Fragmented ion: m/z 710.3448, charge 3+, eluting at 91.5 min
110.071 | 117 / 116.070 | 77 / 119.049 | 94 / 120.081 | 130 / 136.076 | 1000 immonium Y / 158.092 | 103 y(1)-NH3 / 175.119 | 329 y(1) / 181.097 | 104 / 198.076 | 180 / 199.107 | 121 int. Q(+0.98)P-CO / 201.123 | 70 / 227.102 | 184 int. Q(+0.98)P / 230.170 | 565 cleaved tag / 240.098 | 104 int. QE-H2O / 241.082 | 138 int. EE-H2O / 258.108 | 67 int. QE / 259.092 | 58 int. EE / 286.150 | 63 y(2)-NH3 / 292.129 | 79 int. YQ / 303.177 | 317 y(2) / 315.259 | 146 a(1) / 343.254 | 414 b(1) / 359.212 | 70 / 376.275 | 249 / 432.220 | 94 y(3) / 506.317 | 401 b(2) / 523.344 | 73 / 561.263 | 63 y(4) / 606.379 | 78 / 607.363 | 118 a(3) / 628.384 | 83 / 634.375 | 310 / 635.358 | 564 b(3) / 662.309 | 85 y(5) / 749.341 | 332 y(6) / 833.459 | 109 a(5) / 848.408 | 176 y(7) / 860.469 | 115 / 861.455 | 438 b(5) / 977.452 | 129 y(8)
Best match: (+229.16)-LYQ(+0.98)PEYQEVSTEEQR [0.90]; alternatively (+229.16)-LYQPEYQ(+0.98)EVSTEEQR [0.05]
PTMs: a TMT 6/10/11-plex tag on the N-terminus and deamidation on Q3; Elemental formula: C90[13C]4H142N21[15N]O34; Error: -1.8 ppm; Cleavages seen: 12 of 14; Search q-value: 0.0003; Protein: Hypoxia up-regulated protein 1 (HYOU1, Q9Y4L1); Protein positions: 754-768; Observed mass: 2128.013 Da; Residues whose order the peaks leave open: P4-E5, Y6-Q7

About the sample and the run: Derived from Homo sapiens. The sample: strain: HuCCT1; material: biliary tract cancer cells; extract: whole proteome. Proteins were cut into peptides with trypsin. For these measurements the instrument was Q Exactive.